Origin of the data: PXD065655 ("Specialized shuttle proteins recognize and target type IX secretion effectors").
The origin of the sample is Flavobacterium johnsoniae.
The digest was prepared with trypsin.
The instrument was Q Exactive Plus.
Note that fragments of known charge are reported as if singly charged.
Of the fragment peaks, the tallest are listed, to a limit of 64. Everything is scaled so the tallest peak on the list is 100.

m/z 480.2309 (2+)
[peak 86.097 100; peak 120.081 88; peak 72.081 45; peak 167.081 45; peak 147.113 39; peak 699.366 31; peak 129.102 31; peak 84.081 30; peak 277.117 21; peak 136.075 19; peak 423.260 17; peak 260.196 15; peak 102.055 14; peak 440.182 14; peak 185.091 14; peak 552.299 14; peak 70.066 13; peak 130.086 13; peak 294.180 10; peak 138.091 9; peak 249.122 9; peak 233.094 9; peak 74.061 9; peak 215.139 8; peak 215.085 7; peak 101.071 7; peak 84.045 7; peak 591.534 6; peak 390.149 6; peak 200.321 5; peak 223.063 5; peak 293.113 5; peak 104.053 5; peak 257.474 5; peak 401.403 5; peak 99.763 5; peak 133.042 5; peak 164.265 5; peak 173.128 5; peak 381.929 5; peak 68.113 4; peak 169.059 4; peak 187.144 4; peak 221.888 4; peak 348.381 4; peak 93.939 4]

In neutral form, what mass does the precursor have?
958.447 Da. Working: subtract the proton mass 1.00728 from the m/z, then multiply by 2.

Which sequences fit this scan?
EMFEYLK - 98%

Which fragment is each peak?
y1 = 147.113; y2 = 260.196; y3 = 423.260; y4 = 552.299; y5 = 699.366; y1-H2O = 129.102; y1-NH3 = 130.086; b3-H2O = 390.149; a1 = 102.055; a2 = 233.094; internal FE-CO = 249.122; internal FE = 277.117; internal EY = 293.113; internal FEY = 440.182; E-H2O immonium = 84.045; K-NH3 immonium = 84.081; L/I immonium = 86.097; M immonium = 104.053; F immonium = 120.081; Y immonium = 136.075

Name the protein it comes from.
prolyl oligopeptidase (SAMN05444388_101632, A0A1M5GZK3), residues 602 to 608 (other genes whose proteins hold it: 1).